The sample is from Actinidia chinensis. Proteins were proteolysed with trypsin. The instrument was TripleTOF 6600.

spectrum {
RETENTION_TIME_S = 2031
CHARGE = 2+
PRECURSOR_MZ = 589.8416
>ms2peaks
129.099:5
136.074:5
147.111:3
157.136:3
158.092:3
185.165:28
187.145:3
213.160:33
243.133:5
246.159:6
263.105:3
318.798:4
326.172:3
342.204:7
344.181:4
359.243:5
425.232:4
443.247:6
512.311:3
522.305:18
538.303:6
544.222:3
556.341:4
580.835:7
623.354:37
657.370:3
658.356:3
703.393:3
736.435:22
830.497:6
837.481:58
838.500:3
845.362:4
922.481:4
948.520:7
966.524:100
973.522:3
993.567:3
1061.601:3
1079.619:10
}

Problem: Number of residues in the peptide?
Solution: Residues: 10.

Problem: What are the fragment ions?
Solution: 246.159 = y(2) +AR; 359.243 = y(3) +L; 522.305 = y(4) +Y; 623.354 = y(5) +T; 736.435 = y(6) +L; 837.481 = y(7) +T; 966.524 = y(8) +E; 1079.619 = y(9) +L; 213.160 = b(2) +VL; 342.204 = b(3) +E; 443.247 = b(4) +T; 556.341 = b(5) +L; 657.370 = b(6) +T; 158.092 = y(1)-NH3; 948.520 = y(8)-H2O; 1061.601 = y(9)-H2O; 425.232 = b(4)-H2O; 185.165 = a(2); 580.835 = parent-H2O 2+; 243.133 = LE internal; 326.172 = LET-H2O internal; 344.181 = LET internal; 136.074 = imm(Y)

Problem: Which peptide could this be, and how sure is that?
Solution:
1. VLETLTYLAR (very high, 99%)

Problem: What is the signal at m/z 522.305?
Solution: That peak, m/z 522.305, is y(4): the last 4 residues (YLAR), charge 1+.